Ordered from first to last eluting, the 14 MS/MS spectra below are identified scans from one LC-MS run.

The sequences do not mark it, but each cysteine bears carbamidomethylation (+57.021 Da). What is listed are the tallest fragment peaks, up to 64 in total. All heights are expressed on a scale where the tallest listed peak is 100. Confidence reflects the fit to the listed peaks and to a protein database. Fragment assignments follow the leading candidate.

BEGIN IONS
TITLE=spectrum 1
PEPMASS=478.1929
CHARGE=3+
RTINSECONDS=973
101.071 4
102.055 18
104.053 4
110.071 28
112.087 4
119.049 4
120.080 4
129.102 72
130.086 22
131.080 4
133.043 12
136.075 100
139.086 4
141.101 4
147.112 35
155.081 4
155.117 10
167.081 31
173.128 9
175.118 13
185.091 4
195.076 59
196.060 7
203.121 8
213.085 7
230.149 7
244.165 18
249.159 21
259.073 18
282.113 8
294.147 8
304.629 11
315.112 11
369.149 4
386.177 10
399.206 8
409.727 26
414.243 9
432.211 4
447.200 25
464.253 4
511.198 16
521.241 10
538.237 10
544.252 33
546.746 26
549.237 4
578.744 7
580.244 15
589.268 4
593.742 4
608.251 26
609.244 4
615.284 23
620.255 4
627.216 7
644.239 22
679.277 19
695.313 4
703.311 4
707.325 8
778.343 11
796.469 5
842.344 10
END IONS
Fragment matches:
* 147.112 = y1 +K
* 294.147 = y2 +M(+15.99)
* 511.198 = y4 +GC
* 608.251 = y5 +P
* 304.629 = y5++
* 578.744 = y9++
* 129.102 = y1-H2O
* 130.086 = y1-NH3
* 230.149 = y2-CH4SO
* 447.200 = y4-CH4SO
* 544.252 = y5-CH4SO
* 546.746 = y9-CH4SO++
* 213.085 = b2-CH4SO
* 259.073 = b2-H2O
* 644.239 = b5-H2O
* 102.055 = a1
* 315.112 = internal PGC
* 386.177 = internal NDR
* 549.237 = internal NDRY
* 104.053 = immonium M
* 112.087 = immonium R-NH3
* 133.043 = immonium C(cam)
* 136.075 = immonium Y
Leading candidate: EM(+15.99)NDRYPGCM(+15.99)K
Probability: 0.99
Modified residues: oxidation on M2 and oxidation on M10; Chemical formula: C56H89N17O21S3; Mass error: -0.9 ppm; Residues the ladder does not order: E1-M2, N3-Y6, G8-C9

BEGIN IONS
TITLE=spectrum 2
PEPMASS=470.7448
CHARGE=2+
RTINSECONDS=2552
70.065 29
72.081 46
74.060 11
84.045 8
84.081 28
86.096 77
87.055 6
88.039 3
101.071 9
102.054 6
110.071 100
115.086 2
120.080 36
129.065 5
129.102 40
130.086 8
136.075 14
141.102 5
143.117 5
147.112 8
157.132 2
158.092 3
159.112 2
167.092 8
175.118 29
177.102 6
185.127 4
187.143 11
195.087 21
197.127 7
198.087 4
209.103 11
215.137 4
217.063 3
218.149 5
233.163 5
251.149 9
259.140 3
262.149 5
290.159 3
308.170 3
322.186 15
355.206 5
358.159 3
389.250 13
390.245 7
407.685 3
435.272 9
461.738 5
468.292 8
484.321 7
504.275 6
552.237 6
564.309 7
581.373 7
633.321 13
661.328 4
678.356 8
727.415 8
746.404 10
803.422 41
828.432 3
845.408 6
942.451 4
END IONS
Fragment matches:
* 175.118 = y1 +R
* 389.250 = y3 +IT
* 504.275 = y4 +D
* 633.321 = y5 +E
* 746.404 = y6 +I
* 803.422 = y7 +G
* 195.087 = b2 +HG
* 308.170 = b3 +I
* 552.237 = b5 +ED
* 158.092 = y1-NH3
* 259.140 = y2-NH3
* 290.159 = b3-H2O
* 167.092 = a2
* 461.738 = prec-H2O++
* 187.143 = internal IT-CO
* 197.127 = internal IT-H2O
* 215.137 = internal IT
* 358.159 = internal IED
* 74.060 = immonium T
* 84.045 = immonium E-H2O
* 86.096 = immonium L/I
* 88.039 = immonium D
* 102.054 = immonium E
* 110.071 = immonium H
Leading candidate: HGIEDITR
Probability: 0.99
Modified residues: none; Chemical formula: C39H65N13O14; Mass error: -2.5 ppm; Source protein: Voltage-gated hydrogen channel 1 (MEDL_43670, A0A8S3TPU6); Taxon: Mytilus edulis; Residues the ladder does not order: I6-T7

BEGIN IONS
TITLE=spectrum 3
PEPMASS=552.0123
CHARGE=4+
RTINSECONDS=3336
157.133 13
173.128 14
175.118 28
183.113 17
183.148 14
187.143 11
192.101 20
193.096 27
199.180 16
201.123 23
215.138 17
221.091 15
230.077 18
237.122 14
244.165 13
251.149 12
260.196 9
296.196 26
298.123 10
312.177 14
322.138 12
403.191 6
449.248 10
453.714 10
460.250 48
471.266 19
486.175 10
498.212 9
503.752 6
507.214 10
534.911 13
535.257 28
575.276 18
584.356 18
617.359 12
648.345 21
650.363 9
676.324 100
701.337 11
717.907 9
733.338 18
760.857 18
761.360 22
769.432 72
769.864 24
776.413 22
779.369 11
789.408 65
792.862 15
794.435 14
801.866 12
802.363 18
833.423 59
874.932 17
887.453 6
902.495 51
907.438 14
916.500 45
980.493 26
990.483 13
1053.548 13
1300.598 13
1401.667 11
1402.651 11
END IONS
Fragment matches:
* 175.118 = y1 +R
* 535.257 = y4 +NM(+15.99)V
* 648.345 = y5 +I
* 776.413 = y6 +Q
* 833.423 = y7 +G
* 980.493 = y8 +F
* 733.338 = y12++
* 801.866 = y13++ +H
* 534.911 = y13+++
* 471.266 = y4-CH4SO
* 769.432 = y7-CH4SO
* 916.500 = y8-CH4SO
* 1053.548 = y9-CH4SO
* 1401.667 = y12-CH4SO
* 701.337 = y12-CH4SO++
* 769.864 = y13-CH4SO++
* 792.862 = y13-H2O++
* 802.363 = y13++ iso1
Leading candidate: AGYTPLHTSCHFGQINM(+15.99)VR
Probability: 0.90
Modified residues: oxidation on M17; Chemical formula: C95H145N29O28S2; Mass error: -2.5 ppm; Source protein: ANK (MEDL_67026, A0A8S3VL63); Taxon: Mytilus edulis; Residues the ladder does not order: A1-L6, T8-H11, N16-V18

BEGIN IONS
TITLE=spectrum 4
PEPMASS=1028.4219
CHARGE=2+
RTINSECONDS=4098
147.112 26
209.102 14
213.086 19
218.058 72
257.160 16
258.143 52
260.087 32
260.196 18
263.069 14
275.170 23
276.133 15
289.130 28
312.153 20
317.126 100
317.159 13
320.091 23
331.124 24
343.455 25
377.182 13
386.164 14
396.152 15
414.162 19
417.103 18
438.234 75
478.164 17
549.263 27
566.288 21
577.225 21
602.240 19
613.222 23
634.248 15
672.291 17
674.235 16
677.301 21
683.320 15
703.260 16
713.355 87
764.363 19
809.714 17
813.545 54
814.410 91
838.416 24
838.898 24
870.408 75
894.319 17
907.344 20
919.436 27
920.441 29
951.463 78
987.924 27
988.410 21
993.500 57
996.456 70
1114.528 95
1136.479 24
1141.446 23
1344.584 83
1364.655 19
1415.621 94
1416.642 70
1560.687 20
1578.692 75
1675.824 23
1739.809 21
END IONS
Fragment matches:
* 147.112 = y1 +K
* 275.170 = y2 +Q
* 438.234 = y3 +Y
* 566.288 = y4 +Q
* 713.355 = y5 +F
* 814.410 = y6 +T
* 951.463 = y7 +H
* 1114.528 = y8 +Y
* 1344.584 = y10 +DD
* 1415.621 = y11 +A
* 1578.692 = y12 +Y
* 331.124 = b4
* 478.164 = b5 +M(+15.99)
* 257.160 = y2-H2O
* 258.143 = y2-NH3
* 549.263 = y4-NH3
* 1560.687 = y12-H2O
* 414.162 = b5-CH4SO
* 577.225 = b6-CH4SO
* 260.087 = internal SGD
* 263.069 = internal DM(+15.99)
* 276.133 = internal FQ
* 320.091 = internal GDM(+15.99)
* 377.182 = internal TFQ
Leading candidate: ASGDM(+15.99)YADDYHTFQYQK
Probability: 0.99
Modified residues: oxidation on M5; Chemical formula: C90H122N22O32S; Mass error: -1.2 ppm; Source protein: Glucosidase II subunit alpha (MEDL_10364, A0A8S3QER1); Taxon: Mytilus edulis; Residues the ladder does not order: A1-D4

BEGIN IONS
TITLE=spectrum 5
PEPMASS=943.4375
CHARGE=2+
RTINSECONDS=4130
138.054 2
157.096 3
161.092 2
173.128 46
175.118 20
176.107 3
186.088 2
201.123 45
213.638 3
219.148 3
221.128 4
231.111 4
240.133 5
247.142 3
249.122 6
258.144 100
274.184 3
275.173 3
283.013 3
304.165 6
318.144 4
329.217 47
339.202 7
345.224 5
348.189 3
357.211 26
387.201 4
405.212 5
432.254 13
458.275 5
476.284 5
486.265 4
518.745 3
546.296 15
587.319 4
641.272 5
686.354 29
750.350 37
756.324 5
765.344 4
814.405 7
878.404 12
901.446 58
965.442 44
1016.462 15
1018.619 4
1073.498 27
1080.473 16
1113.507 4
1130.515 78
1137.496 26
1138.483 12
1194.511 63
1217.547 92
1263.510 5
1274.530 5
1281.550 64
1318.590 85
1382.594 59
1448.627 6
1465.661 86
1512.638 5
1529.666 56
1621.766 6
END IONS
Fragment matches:
* 175.118 = y1 +R
* 274.184 = y2 +V
* 345.224 = y3 +A
* 432.254 = y4 +S
* 546.296 = y5 +N
* 750.350 = y7 +GM(+15.99)
* 878.404 = y8 +Q
* 965.442 = y9 +S
* 1080.473 = y10 +D
* 1137.496 = y11 +G
* 1194.511 = y12 +G
* 1281.550 = y13 +S
* 641.272 = y13++
* 1382.594 = y14 +T
* 1529.666 = y15 +F
* 765.344 = y15++
* 201.123 = b2 +SL
* 258.144 = b3 +G
* 357.211 = b4 +V
* 686.354 = y7-CH4SO
* 901.446 = y9-CH4SO
* 1073.498 = y11-CH4SO
* 1130.515 = y12-CH4SO
* 1217.547 = y13-CH4SO
* 1318.590 = y14-CH4SO
* 1465.661 = y15-CH4SO
* 1512.638 = y15-NH3
* 756.324 = y15-H2O++
* 240.133 = b3-H2O
* 339.202 = b4-H2O
* 486.265 = b5-H2O
* 587.319 = b6-H2O
* 173.128 = a2
* 329.217 = a4
* 157.096 = internal GV
* 186.088 = internal QG
* 219.148 = internal VF-CO
* 221.128 = internal FT-CO
* 231.111 = internal FT-H2O
* 247.142 = internal VF
* 249.122 = internal FT
* 304.165 = internal GVF
* 348.189 = internal VFT
* 405.212 = internal GVFT
Leading candidate: SLGVFTSGGDSQGM(+15.99)NSAVR
Probability: 0.99
Modified residues: oxidation on M14; Chemical formula: C76H124N24O30S; Mass error: -1.7 ppm; Source protein: 6-phosphofructokinase (MEDL_64770, A0A8S3VEH2); Taxon: Mytilus edulis; Residues the ladder does not order: S1-L2, G13-M14

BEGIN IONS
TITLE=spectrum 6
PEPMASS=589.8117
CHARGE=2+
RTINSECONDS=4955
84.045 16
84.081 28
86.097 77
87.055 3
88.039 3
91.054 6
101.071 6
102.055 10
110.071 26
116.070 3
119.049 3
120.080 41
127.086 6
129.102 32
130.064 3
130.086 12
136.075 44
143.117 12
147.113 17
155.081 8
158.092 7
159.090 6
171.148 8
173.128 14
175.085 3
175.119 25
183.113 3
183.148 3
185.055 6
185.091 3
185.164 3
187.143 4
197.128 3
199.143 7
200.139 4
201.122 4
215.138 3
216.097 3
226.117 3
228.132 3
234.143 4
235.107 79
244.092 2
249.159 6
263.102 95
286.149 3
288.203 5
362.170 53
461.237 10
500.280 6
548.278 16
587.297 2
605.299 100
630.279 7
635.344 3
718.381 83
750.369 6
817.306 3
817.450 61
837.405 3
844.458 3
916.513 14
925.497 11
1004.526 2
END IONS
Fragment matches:
* 175.119 = y1 +R
* 548.278 = y5
* 605.299 = y6 +G
* 718.381 = y7 +L
* 817.450 = y8 +V
* 916.513 = y9 +V
* 263.102 = b2 +DF
* 362.170 = b3 +V
* 461.237 = b4 +V
* 158.092 = y1-NH3
* 286.149 = y2-NH3
* 88.039 = a1
* 235.107 = a2
* 171.148 = internal VV-CO
* 199.143 = internal VV
* 216.097 = internal SQ
* 228.132 = internal LGG
* 84.045 = immonium Q-NH3
* 86.097 = immonium L/I
* 101.071 = immonium Q
* 120.080 = immonium F
Leading candidate: DFVVLGGTSQR
Probability: 0.99
Modified residues: none; Chemical formula: C51H83N15O17; Mass error: -0.2 ppm; Source protein: DAO (MEDL_65537, A0A8S3V8F7); Taxon: Mytilus edulis; Residues the ladder does not order: D1-F2, G7-Q10

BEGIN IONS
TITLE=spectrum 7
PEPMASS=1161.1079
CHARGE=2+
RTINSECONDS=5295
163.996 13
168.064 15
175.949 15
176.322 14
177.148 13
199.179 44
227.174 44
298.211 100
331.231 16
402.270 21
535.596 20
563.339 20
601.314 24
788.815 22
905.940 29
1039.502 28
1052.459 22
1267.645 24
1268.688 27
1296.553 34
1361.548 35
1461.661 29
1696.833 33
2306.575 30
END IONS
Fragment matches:
* 331.231 = y3 +ALK
* 402.270 = y4 +A
* 1696.833 = y16
* 905.940 = y17++ +N
* 227.174 = b2 +LI
* 298.211 = b3 +A
* 1267.645 = b12
* 1039.502 = y20-NH3++
* 199.179 = a2
Leading candidate: LIAVNNSNLDNVTHEDAVAALK
Probability: 0.90
Modified residues: none; Chemical formula: C99H165N29O35; Mass error: -0.4 ppm; Source protein: DLG1 (MEDL_20733, A0A8S3RHZ5); Taxon: Mytilus edulis; Residues the ladder does not order: V4-N5, S7-V12, T13-V18, A20-K22

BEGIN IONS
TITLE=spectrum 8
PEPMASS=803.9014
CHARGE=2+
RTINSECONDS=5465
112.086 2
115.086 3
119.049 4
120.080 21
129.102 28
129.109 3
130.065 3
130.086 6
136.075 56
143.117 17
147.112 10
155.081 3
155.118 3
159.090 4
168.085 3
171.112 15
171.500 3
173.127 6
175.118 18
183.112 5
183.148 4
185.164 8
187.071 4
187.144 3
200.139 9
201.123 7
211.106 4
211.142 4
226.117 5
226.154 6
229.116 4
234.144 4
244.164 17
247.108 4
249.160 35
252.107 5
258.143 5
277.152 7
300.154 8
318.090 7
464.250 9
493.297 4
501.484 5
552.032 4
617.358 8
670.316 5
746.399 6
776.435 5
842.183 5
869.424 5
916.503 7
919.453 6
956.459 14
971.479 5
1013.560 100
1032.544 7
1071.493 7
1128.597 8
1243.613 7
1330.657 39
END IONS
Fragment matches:
* 175.118 = y1 +R
* 617.358 = y5
* 746.399 = y6 +E
* 916.503 = y8 +GL
* 1013.560 = y9 +P
* 1128.597 = y10 +D
* 1243.613 = y11 +D
* 1330.657 = y12 +S
* 277.152 = b2 +LY
* 1071.493 = b10-H2O
* 249.160 = a2
* 143.117 = internal GL-CO
* 155.081 = internal PG
* 171.112 = internal GL
* 173.127 = internal VT-CO
* 183.112 = internal VT-H2O
* 201.123 = internal VT
* 211.106 = internal EV-H2O
* 229.116 = internal EV
* 300.154 = internal GLE
* 318.090 = internal SDD
* 112.086 = immonium R-NH3
* 136.075 = immonium Y
Leading candidate: LYSDDPGLEVTIER
Probability: 0.99
Modified residues: none; Chemical formula: C70H111N17O26; Mass error: -0.2 ppm; Source protein: Transporter (MEDL_40197, A0A8S3SZQ8); Taxon: Mytilus edulis; Residues the ladder does not order: L1-Y2, G7-L8, V10-E13

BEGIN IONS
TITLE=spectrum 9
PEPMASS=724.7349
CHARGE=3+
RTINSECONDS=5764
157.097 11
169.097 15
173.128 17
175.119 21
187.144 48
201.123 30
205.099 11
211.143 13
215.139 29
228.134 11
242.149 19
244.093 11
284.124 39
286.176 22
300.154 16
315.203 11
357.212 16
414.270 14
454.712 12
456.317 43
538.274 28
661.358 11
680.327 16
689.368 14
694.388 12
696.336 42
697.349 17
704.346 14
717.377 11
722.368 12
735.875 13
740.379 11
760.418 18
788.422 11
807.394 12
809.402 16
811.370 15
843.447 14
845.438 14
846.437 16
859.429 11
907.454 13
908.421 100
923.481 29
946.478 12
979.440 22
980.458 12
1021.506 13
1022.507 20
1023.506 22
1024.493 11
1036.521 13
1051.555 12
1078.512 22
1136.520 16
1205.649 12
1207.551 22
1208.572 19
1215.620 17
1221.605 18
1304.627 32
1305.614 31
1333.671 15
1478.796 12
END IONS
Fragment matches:
* 456.317 = y4
* 1478.796 = y13
* 215.139 = b2 +TI
* 286.176 = b3 +A
* 357.212 = b4 +A
* 694.388 = b7 +LHS
* 1333.671 = b13
* 735.875 = b14++ +H
* 809.402 = b15++ +F
* 187.144 = a2
* 284.124 = internal PAD
* 300.154 = internal ADL
Leading candidate: TIAALHSPADLENHFVPLVK
Probability: 0.90
Modified residues: none; Chemical formula: C100H158N26O28; Mass error: +4.1 ppm; Source protein: PPP2R1 (MEDL_18383, A0A8S3R522); Taxon: Mytilus edulis; Residues the ladder does not order: T1-I2, L5-S7, P8-N13, P17-K20

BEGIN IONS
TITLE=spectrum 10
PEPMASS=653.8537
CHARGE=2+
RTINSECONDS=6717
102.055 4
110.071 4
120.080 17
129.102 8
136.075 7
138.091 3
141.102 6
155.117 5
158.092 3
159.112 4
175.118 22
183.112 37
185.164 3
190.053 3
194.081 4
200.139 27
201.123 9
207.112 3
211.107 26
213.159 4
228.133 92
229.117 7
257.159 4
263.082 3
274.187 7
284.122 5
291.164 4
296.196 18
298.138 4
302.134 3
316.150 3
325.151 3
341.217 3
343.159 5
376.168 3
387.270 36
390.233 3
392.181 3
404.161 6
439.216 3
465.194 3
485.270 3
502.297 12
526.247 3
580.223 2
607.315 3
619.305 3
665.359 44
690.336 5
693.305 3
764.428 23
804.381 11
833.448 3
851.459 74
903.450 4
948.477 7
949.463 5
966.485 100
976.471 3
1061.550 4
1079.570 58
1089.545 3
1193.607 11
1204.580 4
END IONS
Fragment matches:
* 175.118 = y1 +R
* 274.187 = y2 +V
* 387.270 = y3 +I
* 502.297 = y4 +D
* 665.359 = y5 +Y
* 764.428 = y6 +V
* 851.459 = y7 +S
* 966.485 = y8 +D
* 1079.570 = y9 +I
* 1193.607 = y10 +N
* 228.133 = b2 +LN
* 341.217 = b3 +I
* 158.092 = y1-NH3
* 257.159 = y2-NH3
* 485.270 = y4-NH3
* 833.448 = y7-H2O
* 948.477 = y8-H2O
* 949.463 = y8-NH3
* 1061.550 = y9-H2O
* 211.107 = b2-NH3
* 439.216 = b4-NH3
* 526.247 = b5-NH3
* 200.139 = a2
* 185.164 = internal IV-CO
* 201.123 = internal ID-CO
* 213.159 = internal IV
* 229.117 = internal ID
* 284.122 = internal DSV-H2O
* 298.138 = internal IDS-H2O
* 302.134 = internal DSV
* 316.150 = internal IDS
* 343.159 = internal NID
* 392.181 = internal YDI
* 465.194 = internal DSVY
* 136.075 = immonium Y
Leading candidate: LNIDSVYDIVR
Probability: 0.99
Modified residues: none; Chemical formula: C58H95N15O19; Mass error: -0.0 ppm; Residues the ladder does not order: none

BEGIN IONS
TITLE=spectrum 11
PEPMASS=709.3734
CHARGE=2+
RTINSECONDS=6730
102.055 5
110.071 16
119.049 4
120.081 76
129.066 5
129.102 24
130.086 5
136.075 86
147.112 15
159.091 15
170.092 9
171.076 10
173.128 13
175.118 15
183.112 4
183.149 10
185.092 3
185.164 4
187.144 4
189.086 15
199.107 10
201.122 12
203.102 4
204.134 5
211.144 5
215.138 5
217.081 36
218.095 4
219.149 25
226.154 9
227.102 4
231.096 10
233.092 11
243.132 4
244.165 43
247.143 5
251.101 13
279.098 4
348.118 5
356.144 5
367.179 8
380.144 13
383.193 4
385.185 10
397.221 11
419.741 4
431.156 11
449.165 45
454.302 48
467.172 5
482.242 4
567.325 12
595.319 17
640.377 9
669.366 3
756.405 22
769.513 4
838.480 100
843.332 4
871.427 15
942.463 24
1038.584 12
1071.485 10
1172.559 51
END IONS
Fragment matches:
* 147.112 = y1 +K
* 244.165 = y2 +P
* 454.302 = y4 +PL
* 640.377 = y5 +W
* 838.480 = y7 +PT
* 419.741 = y7++
* 1038.584 = y9 +SI
* 217.081 = b2 +TD
* 380.144 = b3 +Y
* 467.172 = b4 +S
* 129.102 = y1-H2O
* 130.086 = y1-NH3
* 226.154 = y2-H2O
* 449.165 = b4-H2O
* 189.086 = a2
* 173.128 = internal SI-CO
* 183.112 = internal SI-H2O
* 183.149 = internal IP-CO
* 199.107 = internal PT
* 201.122 = internal SI
* 211.144 = internal IP
* 233.092 = internal YS-H2O
* 251.101 = internal YS
* 279.098 = internal DY
* 385.185 = internal PTW
* 397.221 = internal WPL
* 595.319 = internal PTWPL
* 136.075 = immonium Y
* 159.091 = immonium W
Leading candidate: TDYSIPTWPLPK
Probability: 0.99
Modified residues: none; Chemical formula: C68H100N14O19; Mass error: +2.3 ppm; Residues the ladder does not order: T1-D2, P6-T7, P9-L10

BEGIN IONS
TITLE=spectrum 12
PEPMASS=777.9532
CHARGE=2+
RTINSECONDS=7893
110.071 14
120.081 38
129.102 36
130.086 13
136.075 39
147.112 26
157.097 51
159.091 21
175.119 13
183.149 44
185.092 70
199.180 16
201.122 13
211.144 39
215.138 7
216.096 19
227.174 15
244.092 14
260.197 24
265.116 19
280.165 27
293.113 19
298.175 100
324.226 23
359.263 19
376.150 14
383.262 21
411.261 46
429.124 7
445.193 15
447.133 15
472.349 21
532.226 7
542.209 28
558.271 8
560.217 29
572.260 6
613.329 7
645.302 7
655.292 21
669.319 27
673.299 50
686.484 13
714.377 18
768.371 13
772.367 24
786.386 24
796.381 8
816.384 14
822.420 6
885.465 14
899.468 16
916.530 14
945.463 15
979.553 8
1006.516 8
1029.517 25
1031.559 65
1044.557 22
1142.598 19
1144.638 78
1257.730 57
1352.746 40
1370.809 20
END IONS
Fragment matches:
* 147.112 = y1 +K
* 260.197 = y2 +L
* 359.263 = y3 +V
* 472.349 = y4 +L
* 686.484 = y6 +TL
* 916.530 = y8 +DD
* 1031.559 = y9 +D
* 1144.638 = y10 +L
* 1257.730 = y11 +L
* 1370.809 = y12 +I
* 185.092 = b2 +SP
* 298.175 = b3 +I
* 411.261 = b4 +L
* 129.102 = y1-H2O
* 130.086 = y1-NH3
* 280.165 = b3-H2O
* 157.097 = a2
* 383.262 = a4
* 183.149 = internal PI-CO
* 199.180 = internal IL-CO
* 211.144 = internal PI
* 215.138 = internal TL
* 227.174 = internal IL
* 324.226 = internal PIL
* 445.193 = internal DDTL
* 447.133 = internal DDDT
Leading candidate: SPILLDDDTLLVLK
Probability: 0.99
Modified residues: none; Chemical formula: C71H123N15O23; Mass error: +0.1 ppm; Residues the ladder does not order: S1-P2, T9-L10

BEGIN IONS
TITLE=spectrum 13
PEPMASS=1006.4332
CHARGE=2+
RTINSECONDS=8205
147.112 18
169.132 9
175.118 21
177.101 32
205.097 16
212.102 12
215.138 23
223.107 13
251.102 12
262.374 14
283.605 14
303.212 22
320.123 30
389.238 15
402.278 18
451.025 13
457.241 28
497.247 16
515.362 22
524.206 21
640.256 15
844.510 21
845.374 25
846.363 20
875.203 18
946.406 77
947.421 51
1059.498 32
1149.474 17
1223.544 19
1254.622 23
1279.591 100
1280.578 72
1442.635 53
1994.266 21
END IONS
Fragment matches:
* 147.112 = y1 +K
* 457.241 = y3 +YF
* 845.374 = y7
* 946.406 = y8 +T
* 1059.498 = y9 +L
* 1279.591 = y11 +GY
* 1442.635 = y12 +Y
* 205.097 = b2 +GF
* 320.123 = b3 +D
* 1149.474 = b10-H2O
* 177.101 = a2
* 215.138 = internal LT
* 223.107 = internal SY-CO
* 251.102 = internal SY
Leading candidate: GFDSYYGYLTGSEDYFK
Probability: 0.99
Modified residues: none; Chemical formula: C95H122N18O31; Mass error: -0.2 ppm; Source protein: ARSB (MEDL_20038, A0A8S3RC58); Taxon: Mytilus edulis; Residues the ladder does not order: G1-F2, S4-Y5, G7-Y8, G11-D14, Y15-F16

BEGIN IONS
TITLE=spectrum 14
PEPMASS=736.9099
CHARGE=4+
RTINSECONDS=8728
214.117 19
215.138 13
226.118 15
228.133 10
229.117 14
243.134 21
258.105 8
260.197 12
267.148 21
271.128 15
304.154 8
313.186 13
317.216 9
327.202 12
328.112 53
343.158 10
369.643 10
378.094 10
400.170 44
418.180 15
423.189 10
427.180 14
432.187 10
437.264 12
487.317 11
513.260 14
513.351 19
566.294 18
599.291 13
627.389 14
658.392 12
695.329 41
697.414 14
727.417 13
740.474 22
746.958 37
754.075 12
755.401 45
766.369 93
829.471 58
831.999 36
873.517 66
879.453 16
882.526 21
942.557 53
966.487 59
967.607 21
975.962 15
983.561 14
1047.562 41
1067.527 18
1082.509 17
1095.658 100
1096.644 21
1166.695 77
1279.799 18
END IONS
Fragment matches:
* 513.351 = y4
* 627.389 = y5 +N
* 740.474 = y6 +L
* 967.607 = y8 +NI
* 1095.658 = y10 +GA
* 1166.695 = y11 +A
* 1279.799 = y12 +L
* 697.414 = y13++ +N
* 746.958 = y14++ +V
* 831.999 = y16++ +AV
* 882.526 = y17++ +T
* 229.117 = b2 +DI
* 343.158 = b3 +N
* 755.401 = b7
* 1082.509 = b10 +PDD
* 873.517 = y17-H2O++
* 313.186 = internal VVN
* 327.202 = internal VNL
* 328.112 = internal PDD
* 427.180 = internal PDDV
Leading candidate: DINKNGIPDDVTAVVNLAGANILNPLKR
Probability: 0.99
Modified residues: none; Chemical formula: C128H218N38O41; Mass error: -1.2 ppm; Source protein: K07071 (MEDL_22467, A0A8S3RI05); Taxon: Mytilus edulis; Residues the ladder does not order: D1-I2, K4-I7, P8-D10, A13-V14, G19-A20, N21-I22, P25-R28

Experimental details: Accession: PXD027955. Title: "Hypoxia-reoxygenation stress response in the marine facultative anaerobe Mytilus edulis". The sample originates from Mytilus edulis. Experimental condition: material: digestive gland mitochondria; extract: phosphoprotein enrichment; treatment: normoxic control. Digestion of the proteins employed trypsin. The experiment used Q Exactive as its mass spectrometer.